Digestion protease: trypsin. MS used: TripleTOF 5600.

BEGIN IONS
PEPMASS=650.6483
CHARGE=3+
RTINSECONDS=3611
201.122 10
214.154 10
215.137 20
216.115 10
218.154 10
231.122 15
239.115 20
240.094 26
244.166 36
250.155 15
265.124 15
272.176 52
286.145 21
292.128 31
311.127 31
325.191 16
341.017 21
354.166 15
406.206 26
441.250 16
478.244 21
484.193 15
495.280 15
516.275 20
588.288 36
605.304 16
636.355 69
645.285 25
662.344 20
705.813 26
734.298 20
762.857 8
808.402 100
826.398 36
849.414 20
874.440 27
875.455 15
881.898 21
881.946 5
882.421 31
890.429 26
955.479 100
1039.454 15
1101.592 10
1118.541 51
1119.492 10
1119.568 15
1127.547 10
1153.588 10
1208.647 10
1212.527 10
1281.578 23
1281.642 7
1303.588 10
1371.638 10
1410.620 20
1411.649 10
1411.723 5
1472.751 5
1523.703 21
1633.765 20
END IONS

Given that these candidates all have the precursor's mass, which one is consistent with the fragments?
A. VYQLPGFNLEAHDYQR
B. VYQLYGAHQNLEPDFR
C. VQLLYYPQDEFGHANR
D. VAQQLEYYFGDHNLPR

(D)
Count of matched b and y ions: 0 for A, 1 for B, 0 for C and 13 for D.

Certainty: 90%
Interpreted peaks:
| m/z | ion |
|---|---|
| 272.18 | y(2) |
| 250.16 | y(4)++ |
| 636.36 | y(5) |
| 808.40 | y(7) |
| 955.48 | y(8) |
| 478.24 | y(8)++ |
| 1118.54 | y(9) |
| 1281.58 | y(10) |
| 1410.62 | y(11) |
| 705.81 | y(11)++ |
| 1523.70 | y(12) |
| 826.40 | y(13)++ |
| 890.43 | y(14)++ |
| 1633.77 | y(13)-H2O |
| 881.90 | y(14)-NH3++ |